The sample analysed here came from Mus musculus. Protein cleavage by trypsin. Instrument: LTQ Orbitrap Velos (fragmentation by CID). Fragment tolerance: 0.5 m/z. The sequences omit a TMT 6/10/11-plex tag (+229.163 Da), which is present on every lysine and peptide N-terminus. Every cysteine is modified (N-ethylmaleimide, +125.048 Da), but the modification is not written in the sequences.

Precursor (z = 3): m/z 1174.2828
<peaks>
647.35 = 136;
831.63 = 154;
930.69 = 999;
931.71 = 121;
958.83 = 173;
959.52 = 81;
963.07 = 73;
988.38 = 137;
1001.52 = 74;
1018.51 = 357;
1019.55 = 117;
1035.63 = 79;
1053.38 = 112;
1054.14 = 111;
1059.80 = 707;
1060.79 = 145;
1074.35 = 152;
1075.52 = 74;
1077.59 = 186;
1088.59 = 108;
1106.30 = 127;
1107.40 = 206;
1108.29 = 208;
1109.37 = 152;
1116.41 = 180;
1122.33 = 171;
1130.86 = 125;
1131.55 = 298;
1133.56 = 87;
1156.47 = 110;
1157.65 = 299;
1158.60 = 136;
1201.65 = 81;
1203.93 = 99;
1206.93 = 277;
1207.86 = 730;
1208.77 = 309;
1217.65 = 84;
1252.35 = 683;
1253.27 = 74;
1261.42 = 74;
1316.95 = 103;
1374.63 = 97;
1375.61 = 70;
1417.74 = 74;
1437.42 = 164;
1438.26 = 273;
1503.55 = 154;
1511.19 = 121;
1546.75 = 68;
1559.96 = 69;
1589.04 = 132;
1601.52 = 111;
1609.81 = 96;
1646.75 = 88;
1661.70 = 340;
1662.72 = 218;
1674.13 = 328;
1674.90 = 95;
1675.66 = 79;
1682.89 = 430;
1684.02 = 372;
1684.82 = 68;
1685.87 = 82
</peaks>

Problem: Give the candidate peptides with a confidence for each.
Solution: DKEQELSEEDKQLQDELEMLVER
Confidence in the match: 0.99

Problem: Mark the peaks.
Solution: y5 647.35 | y8 1018.51 | y9 1133.56 | y10 1261.42 | y11 1374.63 | y13(2+) 930.69 | y14(2+) 988.38 | y22(2+) 1589.04 | y22(3+) 1059.80 | b4 959.52 | b5 1088.59 | b6 1201.65 | b8 1417.74 | b9 1546.75 | b10 1661.70 | b12(2+) 1074.35 | b13(2+) 1130.86 | b15(2+) 1252.35 | b16(2+) 1316.95 | b19(2+) 1503.55 | b20(2+) 1559.96 | b21(2+) 1609.81 | b22(2+) 1674.13 | y16-H2O(2+) 1108.29 | b3 or b10(2+) 831.63 | y8+i 1019.55 | y11+i 1375.61 | b10+i 1662.72

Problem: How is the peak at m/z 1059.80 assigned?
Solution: That peak, m/z 1059.80, is y22(3+): the last 22 residues (KEQELSEEDKQLQDELEMLVER), charge 3+.

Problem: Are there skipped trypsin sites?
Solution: 2 missed: after K2 and K11.

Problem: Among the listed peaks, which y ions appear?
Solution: y5, y8, y9, y10, y11, y13, y14 and y22.